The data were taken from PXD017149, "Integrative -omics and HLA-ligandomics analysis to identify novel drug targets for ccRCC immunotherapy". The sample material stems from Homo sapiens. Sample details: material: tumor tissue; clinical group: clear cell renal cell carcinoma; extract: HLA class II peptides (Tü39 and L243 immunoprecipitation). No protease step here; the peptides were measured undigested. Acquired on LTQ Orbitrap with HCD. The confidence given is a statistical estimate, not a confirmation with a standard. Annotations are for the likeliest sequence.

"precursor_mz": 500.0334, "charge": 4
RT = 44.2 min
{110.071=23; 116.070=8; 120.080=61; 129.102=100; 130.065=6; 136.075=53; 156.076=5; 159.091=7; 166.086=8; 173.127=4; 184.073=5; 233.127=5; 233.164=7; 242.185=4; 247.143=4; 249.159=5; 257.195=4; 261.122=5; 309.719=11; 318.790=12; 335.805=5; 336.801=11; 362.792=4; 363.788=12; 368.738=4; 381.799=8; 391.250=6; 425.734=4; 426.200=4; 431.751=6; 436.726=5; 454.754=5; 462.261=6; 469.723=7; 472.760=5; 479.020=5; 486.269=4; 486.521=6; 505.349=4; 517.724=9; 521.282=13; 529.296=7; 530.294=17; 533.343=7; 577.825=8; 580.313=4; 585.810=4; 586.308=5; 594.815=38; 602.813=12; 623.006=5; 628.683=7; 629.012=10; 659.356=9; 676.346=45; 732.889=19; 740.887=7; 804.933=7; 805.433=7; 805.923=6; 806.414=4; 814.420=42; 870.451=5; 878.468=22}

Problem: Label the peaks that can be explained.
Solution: 166.086 y1; 426.200 y3; 530.294 y8(2+); 594.815 y9(2+); 676.346 y10(2+); 732.889 y11(2+); 814.420 y12(2+); 878.468 y13(2+); 628.683 y14(3+); 242.185 b2; 533.343 b4; 585.810 y9-H2O(2+); 586.308 y9-NH3(2+); 505.349 a4; 233.127 PY-CO internal; 257.195 KK internal; 261.122 PY internal; 110.071 imm. H; 120.080 imm. F; 136.075 imm. Y; 629.012 y14(3+)+i

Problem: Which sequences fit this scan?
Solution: LKKYLYEIARRHPYF
Estimated confidence: secure, 99%

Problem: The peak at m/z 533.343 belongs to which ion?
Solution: m/z 533.343: b4, the first 4 residues (LKKY), charge 1+.

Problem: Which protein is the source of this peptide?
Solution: Albumin (ALB, P02768), residues 159 to 173.

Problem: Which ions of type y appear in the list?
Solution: y1, y3, y8, y9, y10, y11, y12, y13 and y14.

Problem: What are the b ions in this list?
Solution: b2 and b4.